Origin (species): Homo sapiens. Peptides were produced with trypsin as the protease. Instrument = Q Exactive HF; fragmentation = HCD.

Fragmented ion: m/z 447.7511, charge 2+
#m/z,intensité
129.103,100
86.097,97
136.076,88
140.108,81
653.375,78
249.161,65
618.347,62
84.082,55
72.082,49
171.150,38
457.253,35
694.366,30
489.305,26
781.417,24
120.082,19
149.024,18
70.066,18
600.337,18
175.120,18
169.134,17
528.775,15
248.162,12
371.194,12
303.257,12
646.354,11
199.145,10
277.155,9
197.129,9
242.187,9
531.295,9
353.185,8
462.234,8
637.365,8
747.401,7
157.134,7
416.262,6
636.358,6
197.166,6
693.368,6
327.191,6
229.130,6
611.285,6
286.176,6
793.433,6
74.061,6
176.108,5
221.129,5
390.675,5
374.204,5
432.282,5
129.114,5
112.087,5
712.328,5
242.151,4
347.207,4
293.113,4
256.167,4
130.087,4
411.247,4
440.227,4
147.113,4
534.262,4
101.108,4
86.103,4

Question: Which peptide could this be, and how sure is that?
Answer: LYEGK[Propionyl]TK [highly likely]

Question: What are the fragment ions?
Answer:
mz,ion
74.06,immonium T
84.08,immonium K-NH3
86.10,immonium L/I
101.11,immonium K
129.10,y1-H2O+
130.09,y1-NH3+
136.08,immonium Y
147.11,y1+
248.16,y2+
249.16,a2+
277.16,b2+
353.19,int. EGK[Propionyl]-H2O
371.19,int. EGK[Propionyl]
432.28,y3+
489.31,y4+
600.34,y5-H2O+
618.35,y5+
781.42,y6+

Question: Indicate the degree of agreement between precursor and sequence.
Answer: Since the calculated m/z is 447.7502, the error works out to +2.0 ppm.

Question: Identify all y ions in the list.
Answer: y1, y2, y3, y4, y5 and y6.

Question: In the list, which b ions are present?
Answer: b2.

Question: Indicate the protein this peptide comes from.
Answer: Bifunctional phosphoribosylaminoimidazole carboxylase/phosphoribosylaminoimidazole succinocarboxamide synthetase (PAICS, P22234), residues 13 to 19.